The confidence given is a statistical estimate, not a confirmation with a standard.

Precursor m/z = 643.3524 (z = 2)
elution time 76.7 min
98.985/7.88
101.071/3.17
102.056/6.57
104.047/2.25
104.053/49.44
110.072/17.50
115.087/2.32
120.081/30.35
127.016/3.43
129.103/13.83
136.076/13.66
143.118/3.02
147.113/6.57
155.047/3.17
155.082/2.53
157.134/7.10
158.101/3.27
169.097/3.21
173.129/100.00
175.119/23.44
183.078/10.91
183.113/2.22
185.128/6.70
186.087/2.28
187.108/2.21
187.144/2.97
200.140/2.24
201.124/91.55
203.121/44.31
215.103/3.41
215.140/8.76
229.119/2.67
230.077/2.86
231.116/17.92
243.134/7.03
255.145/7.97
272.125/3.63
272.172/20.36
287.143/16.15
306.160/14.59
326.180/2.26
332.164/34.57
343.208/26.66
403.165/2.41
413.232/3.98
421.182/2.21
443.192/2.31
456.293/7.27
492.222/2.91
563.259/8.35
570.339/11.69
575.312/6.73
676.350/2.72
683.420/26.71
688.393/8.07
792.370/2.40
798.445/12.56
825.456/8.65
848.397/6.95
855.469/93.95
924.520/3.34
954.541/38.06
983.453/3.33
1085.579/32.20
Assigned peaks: 175.119 = y1 +R | 272.172 = y2 +P | 343.208 = y3 +A | 456.293 = y4 +I | 570.339 = y5 +N | 683.420 = y6 +L | 798.445 = y7 +D | 855.469 = y8 +G | 954.541 = y9 +V | 1085.579 = y10 +M | 201.124 = b2 +SI | 332.164 = b3 +M | 255.145 = y2-NH3 | 326.180 = y3-NH3 | 183.113 = b2-H2O | 173.129 = a2 | 157.134 = int(IA-CO) | 169.097 = int(AP) | 185.128 = int(IA) | 203.121 = int(MV-CO) | 229.119 = int(DL) | 231.116 = int(MV) | 272.125 = int(VGD) | 403.165 = int(MVGD) | 104.053 = Imm-M
Putative peptide: SIMVGDLNIAPR
Match probability: 99%
Modified residues: none | Chemical formula: C55H96N16O17S | Calculated mass: 1284.6860 Da | Bonds covered: 10 of 11 | Taxon: Paracoccus denitrificans | Order taken from the database: S1-I2

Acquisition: Species: Paracoccus denitrificans PD1222. Conditions of this sample: strain: PD1222; material: cells; time: mid-exponential phase; extract: SDS lysate, tryptic peptides (SP3). enzyme=trypsin. Which instrument? Q Exactive.